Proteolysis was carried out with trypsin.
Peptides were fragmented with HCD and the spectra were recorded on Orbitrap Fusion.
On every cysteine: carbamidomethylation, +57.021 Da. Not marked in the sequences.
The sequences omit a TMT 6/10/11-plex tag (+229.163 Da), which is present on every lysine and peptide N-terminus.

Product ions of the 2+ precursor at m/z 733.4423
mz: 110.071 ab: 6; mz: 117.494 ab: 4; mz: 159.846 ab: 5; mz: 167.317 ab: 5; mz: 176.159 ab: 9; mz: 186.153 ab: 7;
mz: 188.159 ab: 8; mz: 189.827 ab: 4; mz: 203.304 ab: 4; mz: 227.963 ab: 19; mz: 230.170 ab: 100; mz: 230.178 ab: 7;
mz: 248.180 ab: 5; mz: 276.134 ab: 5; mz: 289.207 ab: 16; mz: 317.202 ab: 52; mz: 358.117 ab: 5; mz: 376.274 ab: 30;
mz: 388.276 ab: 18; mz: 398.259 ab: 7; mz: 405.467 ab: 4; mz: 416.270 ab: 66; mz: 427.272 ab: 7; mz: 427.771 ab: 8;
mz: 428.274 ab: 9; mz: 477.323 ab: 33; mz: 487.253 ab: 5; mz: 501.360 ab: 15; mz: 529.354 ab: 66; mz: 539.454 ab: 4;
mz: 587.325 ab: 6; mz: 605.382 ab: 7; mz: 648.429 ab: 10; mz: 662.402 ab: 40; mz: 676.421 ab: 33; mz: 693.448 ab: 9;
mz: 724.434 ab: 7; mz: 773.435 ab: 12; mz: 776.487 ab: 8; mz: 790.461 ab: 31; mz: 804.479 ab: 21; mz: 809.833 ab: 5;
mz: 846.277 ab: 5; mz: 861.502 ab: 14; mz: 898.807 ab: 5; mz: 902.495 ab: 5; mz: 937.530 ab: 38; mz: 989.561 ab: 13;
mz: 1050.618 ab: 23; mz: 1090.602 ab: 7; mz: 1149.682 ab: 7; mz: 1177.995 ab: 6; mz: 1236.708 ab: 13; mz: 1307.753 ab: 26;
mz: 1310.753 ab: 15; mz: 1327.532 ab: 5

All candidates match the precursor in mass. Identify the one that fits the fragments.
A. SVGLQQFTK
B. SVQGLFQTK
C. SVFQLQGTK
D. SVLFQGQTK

It's D: SVLFQGQTK. Ion matches (b and y): 8 for A, 10 for B, 10 for C and 16 for D.

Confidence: 0.99
Assigned peaks: intact tag = 230.17 | internal FQ = 276.13 | a1 = 289.21 | b1 = 317.20 | y1 = 376.27 | a2 = 388.28 | b2-H2O = 398.26 | b2 = 416.27 | y2 = 477.32 | a3 = 501.36 | b3 = 529.35 | y3 = 605.38 | a4 = 648.43 | y4 = 662.40 | b4 = 676.42 | p-H2O^2 = 724.43 | y5-NH3 = 773.44 | a5 = 776.49 | y5 = 790.46 | b5 = 804.48 | b6 = 861.50 | y6 = 937.53 | b7 = 989.56 | y7 = 1050.62 | b8 = 1090.60 | y8 = 1149.68